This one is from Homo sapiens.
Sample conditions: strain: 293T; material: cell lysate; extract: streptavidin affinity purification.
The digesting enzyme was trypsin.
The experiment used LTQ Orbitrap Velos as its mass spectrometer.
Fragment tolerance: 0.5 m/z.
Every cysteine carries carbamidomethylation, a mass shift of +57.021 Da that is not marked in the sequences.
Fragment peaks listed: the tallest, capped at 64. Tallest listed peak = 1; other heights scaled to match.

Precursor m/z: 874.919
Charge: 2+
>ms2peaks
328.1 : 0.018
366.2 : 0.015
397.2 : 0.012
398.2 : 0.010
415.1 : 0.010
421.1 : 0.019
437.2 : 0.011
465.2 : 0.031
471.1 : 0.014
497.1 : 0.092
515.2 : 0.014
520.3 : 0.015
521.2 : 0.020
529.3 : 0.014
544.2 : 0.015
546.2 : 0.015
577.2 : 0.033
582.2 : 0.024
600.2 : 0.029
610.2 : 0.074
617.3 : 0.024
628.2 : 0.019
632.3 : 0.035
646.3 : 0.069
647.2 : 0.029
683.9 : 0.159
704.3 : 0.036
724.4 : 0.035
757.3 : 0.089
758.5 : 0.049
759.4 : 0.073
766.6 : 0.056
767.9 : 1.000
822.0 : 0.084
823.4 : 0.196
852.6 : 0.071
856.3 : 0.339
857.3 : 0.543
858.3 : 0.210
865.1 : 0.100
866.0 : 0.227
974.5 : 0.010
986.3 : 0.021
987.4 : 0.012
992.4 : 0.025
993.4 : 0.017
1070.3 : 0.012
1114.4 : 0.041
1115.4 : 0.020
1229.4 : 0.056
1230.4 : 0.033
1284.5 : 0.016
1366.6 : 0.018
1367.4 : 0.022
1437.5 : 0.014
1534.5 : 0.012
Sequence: ITPAHDQNDYEVGQR[+6.0201]
Estimated probability: 99%
Alternative assignments: nothing close
PTMs: a heavy SILAC label on R15 | Molecular formula: C67[13C]6H111N23O27 | Theoretical neutral mass: 1747.8221 Da | Protein: Valine--tRNA ligase (VARS1, P26640) | Position in protein: 592-606 | Measured neutral mass: 1747.823 Da
Interpreted peaks: 465.2 = y4 | 757.3 = y6 | 986.3 = y8 | 1114.4 = y9 | 1229.4 = y10 | 683.9 = y11²⁺ | 767.9 = y13²⁺ | 992.4 = b9 | 497.1 = b9²⁺ | 1284.5 = b11 | 577.2 = y5-NH3 | 617.3 = b6-H2O | 866.0 = prec-H2O²⁺ | 987.4 = y8 13C | 993.4 = b9 13C | 1115.4 = y9 13C | 1230.4 = y10 13C